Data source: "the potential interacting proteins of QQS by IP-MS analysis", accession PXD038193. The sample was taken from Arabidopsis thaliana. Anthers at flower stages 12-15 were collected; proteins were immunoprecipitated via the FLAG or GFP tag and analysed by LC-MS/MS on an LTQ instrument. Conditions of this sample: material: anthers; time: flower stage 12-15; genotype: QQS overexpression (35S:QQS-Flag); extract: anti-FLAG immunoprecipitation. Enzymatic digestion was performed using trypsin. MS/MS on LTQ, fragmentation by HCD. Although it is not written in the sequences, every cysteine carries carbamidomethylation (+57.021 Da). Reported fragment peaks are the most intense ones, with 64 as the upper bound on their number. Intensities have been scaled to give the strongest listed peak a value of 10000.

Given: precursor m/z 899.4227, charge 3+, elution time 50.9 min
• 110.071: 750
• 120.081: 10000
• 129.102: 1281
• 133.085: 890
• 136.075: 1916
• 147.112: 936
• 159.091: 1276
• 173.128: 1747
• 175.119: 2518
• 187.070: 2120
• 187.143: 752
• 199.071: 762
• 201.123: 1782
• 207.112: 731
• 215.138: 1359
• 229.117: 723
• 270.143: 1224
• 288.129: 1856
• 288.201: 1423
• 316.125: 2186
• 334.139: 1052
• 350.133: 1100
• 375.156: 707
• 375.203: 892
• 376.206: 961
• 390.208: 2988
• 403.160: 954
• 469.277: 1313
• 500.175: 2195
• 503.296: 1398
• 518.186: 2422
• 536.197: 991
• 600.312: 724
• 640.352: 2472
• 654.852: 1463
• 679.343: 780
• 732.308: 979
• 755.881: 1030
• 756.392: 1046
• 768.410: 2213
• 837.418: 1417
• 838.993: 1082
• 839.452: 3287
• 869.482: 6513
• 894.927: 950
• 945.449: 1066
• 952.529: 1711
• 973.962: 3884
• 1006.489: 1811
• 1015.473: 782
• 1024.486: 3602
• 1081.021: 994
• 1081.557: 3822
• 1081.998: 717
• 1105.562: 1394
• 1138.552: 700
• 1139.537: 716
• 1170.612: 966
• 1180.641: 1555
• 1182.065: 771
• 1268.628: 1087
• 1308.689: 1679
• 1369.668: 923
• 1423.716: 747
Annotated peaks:
110.071  immonium H
120.081  immonium F
136.075  immonium Y
173.128  int. LS-CO
175.119  y1
187.070  b2
187.143  int. LT-CO
201.123  int. LS
215.138  int. LT
229.117  int. DL
316.125  b3-H2O
334.139  b3
350.133  int. FSD
390.208  y3
403.160  b4-H2O
503.296  y4
518.186  b5-H2O
536.197  b5
640.352  y5
654.852  y12^2+
755.881  y14^2+
768.410  y6
837.418  y15^2+
839.452  y7
894.927  y16^2+
945.449  y17^2+
952.529  y8
973.962  y18^2+
1015.473  y19-H2O^2+
1024.486  y19^2+
1081.021  y20^2+
1138.552  y21^2+
1180.641  y10
1182.065  y22^2+
1308.689  y12
1423.716  y13
Possible peptides:
1) EGFSDLTGTDYSDGAVELAQHLSQR: 99%
PTMs: none; Formula: C114H174N32O44